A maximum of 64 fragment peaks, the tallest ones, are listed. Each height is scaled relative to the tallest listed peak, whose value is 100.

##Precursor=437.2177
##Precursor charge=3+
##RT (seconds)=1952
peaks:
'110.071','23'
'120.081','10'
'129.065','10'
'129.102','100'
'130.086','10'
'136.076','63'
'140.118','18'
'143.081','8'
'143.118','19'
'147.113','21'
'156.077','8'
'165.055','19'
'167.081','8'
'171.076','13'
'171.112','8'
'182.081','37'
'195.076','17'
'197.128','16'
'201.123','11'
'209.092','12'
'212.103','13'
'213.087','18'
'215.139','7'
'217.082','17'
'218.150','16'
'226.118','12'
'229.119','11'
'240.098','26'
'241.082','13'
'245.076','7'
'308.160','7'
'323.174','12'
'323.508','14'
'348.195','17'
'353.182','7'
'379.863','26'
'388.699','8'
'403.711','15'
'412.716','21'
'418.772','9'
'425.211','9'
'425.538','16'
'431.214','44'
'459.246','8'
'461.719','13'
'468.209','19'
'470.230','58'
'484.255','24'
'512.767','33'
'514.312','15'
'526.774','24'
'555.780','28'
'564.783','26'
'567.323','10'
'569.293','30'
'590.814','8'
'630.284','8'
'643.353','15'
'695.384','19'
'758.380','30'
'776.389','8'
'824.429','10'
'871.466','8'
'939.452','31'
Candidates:
#1 QEIDEQRTKY (almost certain, 99%)
Modified residues: none
Molecular formula: C55H88N16O21
Theoretical neutral mass: 1308.6310 Da
Cleavages seen: 6 of 9
Source protein: Cerebellar degeneration-related protein 2 (CDR2, Q01850)
Organism: Homo sapiens
Order not shown by the fragments: Q1-E2, R7-K9
Annotated peaks: y1 182.081, y4 567.323, y5 695.384, y5^2 348.195, y6 824.429, y6^2 412.716, y7 939.452, y7^2 470.230, y8^2 526.774, b9^2 564.783, y6-H2O^2 403.711, y7-NH3^2 461.719, b2-H2O 240.098, b2-NH3 241.082, b3-H2O 353.182, b4-H2O 468.209, b9-H2O^2 555.780, prec-H2O^3 431.214, int. ID-CO 201.123, int. DE-CO 217.082, int. ID 229.119, int. DE 245.076, int. QRTK 514.312, Y immonium 136.076

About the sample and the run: The sample comes from Homo sapiens. No protease was used to prepare these peptides. MS/MS on Orbitrap Fusion Lumos, fragmentation by HCD.